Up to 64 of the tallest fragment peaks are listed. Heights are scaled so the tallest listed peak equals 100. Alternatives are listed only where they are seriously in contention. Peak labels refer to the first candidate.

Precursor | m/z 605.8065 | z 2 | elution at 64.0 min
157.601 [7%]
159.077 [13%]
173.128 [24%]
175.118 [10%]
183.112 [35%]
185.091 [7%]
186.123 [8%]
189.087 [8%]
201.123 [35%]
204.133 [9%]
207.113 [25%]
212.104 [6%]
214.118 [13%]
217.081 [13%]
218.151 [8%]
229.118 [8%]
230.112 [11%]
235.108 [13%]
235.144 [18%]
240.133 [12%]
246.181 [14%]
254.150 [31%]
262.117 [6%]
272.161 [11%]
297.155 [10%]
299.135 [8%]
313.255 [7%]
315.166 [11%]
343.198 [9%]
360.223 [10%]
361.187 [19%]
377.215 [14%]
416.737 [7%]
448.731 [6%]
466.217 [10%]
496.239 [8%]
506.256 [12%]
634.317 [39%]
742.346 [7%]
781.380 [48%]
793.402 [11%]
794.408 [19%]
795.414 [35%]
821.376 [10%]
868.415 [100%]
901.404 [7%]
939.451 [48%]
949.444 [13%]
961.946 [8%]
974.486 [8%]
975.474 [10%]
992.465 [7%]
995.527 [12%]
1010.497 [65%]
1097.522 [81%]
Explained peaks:
y1: 175.12
y3: 377.22
y4: 506.26
y5: 634.32
y6: 781.38
y7: 868.42
y8: 939.45
y9: 1010.50
y10: 1097.52
b2: 201.12
b3: 272.16
b4: 343.20
b2-H2O: 183.11
b3-H2O: 254.15
a2: 173.13
int. SA: 159.08
int. SF-CO: 207.11
int. SAA-H2O: 212.10
int. SAA: 230.11
int. SF: 235.11
Match: ISAASFQETTR
Posterior probability: 0.99
Modifications: none
Elemental formula: C51H83N15O19
Calculated mass: 1209.5990 Da
Intensity explained: 63%
Species: Aquifex aeolicus
Termini: one end was not made by the enzyme
Residues the ladder does not order: none

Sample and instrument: The sample was sourced from Aquifex aeolicus. Recorded for this sample: strain: VF5; material: cells; medium: SME mineral medium with thiosulfate under H2/CO2; time: late exponential phase; extract: total protein extract (5% SDS), S-Trap digestion. Cleaved with trypsin. Acquisition details: instrument Q Exactive, fragmentation HCD.